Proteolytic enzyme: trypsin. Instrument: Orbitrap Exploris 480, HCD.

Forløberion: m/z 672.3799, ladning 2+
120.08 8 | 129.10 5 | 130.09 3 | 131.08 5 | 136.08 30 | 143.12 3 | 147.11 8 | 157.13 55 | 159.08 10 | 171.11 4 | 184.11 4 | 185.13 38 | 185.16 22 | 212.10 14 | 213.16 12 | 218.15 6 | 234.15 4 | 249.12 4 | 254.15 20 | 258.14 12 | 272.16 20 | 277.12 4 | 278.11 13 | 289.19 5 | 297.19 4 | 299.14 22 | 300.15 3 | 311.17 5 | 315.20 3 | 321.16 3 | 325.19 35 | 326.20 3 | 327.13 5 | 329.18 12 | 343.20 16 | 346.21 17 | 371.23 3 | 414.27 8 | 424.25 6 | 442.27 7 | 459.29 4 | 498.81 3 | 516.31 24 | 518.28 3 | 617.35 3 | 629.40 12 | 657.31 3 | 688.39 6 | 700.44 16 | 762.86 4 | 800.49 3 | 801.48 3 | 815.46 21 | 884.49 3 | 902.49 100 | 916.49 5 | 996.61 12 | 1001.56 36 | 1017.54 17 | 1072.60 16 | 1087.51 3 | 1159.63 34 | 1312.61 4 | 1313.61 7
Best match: ALSAVSDALGLGAAK - very strong
Monoisotopic mass: 1342.7456 Da | Precursor mass error: -0.3 ppm | Explained intensity: 71% | Cleavages seen: 13 of 14 | Residues the ladder does not order: A1-L2
Marked peaks: 147.11 is y1, 218.15 is y2, 289.19 is y3, 346.21 is y4, 459.29 is y5, 516.31 is y6, 629.40 is y7, 315.20 is y7++, 700.44 is y8, 815.46 is y9, 902.49 is y10, 1001.56 is y11, 1072.60 is y12, 1159.63 is y13, 185.13 is b2, 272.16 is b3, 343.20 is b4, 442.27 is b5, 129.10 is y1-H2O, 130.09 is y1-NH3, 329.18 is y4-NH3, 884.49 is y10-H2O, 254.15 is b3-H2O, 325.19 is b4-H2O, 424.25 is b5-H2O, 157.13 is a2, 414.27 is a5, 131.08 is int SA-CO, 143.12 is int AV-CO, 159.08 is int SA, 171.11 is int AV, 258.14 is int SAV, 371.23 is int LSAV